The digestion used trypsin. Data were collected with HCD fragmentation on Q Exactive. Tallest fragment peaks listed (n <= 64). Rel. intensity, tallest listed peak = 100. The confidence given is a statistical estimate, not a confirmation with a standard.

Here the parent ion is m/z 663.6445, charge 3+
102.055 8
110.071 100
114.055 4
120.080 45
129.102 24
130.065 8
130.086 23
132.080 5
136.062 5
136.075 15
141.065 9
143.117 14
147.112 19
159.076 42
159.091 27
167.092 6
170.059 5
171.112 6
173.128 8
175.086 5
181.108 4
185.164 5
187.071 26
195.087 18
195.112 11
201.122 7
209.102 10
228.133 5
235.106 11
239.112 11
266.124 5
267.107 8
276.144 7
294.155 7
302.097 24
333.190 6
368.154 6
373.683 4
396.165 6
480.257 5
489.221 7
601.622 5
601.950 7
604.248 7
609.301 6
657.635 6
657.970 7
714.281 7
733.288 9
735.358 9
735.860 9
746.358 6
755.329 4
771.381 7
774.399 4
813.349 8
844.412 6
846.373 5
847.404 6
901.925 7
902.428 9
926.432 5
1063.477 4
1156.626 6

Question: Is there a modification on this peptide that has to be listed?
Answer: No, nothing to report.

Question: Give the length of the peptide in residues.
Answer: 17 residues long.

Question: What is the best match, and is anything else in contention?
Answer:
- DADFAHGVISETHEFWK: 0.99

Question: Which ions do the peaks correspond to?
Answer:
ion	m/z
immonium E	102.055
immonium H	110.071
immonium F	120.080
y1-H2O	129.102
y1-NH3	130.086
y1	147.112
a2	159.076
immonium W	159.091
int(HG-CO)	167.092
int(IS-CO)	173.128
int(AH-CO)	181.108
b2	187.071
int(HG)	195.087
int(IS)	201.122
int(AH)	209.102
int(TH)	239.112
int(AHG)	266.124
int(HE)	267.107
int(HGV)	294.155
b3	302.097
y2	333.190
int(ETH)	368.154
y5^2+	373.683
y3	480.257
y15^3+	601.622
y4	609.301
prec-H2O^3+	657.635
prec-NH3^3+	657.970
b7	714.281
y12^2+	735.358
y12^2+ 13C	735.860
y5	746.358
b14^2+	755.329
b8	813.349
y14^2+	844.412
y6	847.404
y15^2+	901.925
y15^2+ 13C	902.428
b9	926.432
y8	1063.477